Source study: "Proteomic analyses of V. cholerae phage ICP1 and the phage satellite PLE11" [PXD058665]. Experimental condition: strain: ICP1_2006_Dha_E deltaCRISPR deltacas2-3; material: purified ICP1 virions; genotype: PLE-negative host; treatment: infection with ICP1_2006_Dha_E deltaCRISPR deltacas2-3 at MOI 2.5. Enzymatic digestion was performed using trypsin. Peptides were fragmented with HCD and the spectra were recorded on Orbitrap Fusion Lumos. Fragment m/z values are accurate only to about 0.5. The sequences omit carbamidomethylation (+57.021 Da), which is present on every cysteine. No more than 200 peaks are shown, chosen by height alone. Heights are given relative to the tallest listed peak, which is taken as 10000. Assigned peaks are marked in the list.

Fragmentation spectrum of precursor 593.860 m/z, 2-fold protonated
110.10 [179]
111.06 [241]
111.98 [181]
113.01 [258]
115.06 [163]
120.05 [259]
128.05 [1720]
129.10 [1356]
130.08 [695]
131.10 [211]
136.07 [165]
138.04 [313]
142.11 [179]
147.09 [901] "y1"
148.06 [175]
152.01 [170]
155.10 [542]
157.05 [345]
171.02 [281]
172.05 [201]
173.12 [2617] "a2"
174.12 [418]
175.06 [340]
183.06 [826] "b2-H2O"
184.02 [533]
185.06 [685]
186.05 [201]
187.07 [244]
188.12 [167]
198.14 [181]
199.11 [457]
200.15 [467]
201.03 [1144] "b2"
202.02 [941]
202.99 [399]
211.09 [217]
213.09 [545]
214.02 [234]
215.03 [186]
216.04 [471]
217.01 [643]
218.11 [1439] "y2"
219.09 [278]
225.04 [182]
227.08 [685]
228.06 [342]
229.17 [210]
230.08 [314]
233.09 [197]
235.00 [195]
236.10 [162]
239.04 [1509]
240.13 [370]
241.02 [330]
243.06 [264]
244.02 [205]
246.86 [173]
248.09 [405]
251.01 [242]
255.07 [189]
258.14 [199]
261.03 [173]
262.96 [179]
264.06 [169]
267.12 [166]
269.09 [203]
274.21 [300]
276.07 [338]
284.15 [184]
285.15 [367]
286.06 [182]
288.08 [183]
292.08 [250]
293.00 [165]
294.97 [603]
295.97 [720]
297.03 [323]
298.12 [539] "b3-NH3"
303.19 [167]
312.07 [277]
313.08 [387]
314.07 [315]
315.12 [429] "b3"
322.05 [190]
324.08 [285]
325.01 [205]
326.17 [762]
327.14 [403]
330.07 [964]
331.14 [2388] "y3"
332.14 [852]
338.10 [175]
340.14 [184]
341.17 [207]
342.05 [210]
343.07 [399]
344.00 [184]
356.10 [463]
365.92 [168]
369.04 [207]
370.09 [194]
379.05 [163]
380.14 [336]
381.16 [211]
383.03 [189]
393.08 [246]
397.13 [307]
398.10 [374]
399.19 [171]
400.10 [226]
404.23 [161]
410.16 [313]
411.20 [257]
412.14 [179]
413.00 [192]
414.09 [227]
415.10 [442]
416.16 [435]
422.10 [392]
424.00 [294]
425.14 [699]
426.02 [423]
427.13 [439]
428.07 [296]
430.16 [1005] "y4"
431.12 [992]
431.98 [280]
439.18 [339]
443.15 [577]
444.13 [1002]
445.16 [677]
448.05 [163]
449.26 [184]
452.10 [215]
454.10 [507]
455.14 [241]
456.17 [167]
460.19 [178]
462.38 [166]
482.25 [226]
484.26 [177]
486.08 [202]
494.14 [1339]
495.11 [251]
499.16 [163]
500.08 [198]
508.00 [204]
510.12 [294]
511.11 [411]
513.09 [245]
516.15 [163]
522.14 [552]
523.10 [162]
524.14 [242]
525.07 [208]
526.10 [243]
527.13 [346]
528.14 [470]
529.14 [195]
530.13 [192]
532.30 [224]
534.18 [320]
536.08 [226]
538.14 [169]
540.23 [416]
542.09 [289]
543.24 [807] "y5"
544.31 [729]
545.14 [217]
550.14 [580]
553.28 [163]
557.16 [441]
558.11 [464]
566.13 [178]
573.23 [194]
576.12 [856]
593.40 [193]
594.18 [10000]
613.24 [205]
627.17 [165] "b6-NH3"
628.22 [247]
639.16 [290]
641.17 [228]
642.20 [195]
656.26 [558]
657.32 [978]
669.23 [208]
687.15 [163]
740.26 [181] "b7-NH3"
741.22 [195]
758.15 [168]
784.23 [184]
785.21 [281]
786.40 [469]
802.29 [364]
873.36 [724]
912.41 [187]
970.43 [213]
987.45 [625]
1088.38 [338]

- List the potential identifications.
  VTNSELIVLAK, 99%

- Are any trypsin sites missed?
  None were missed.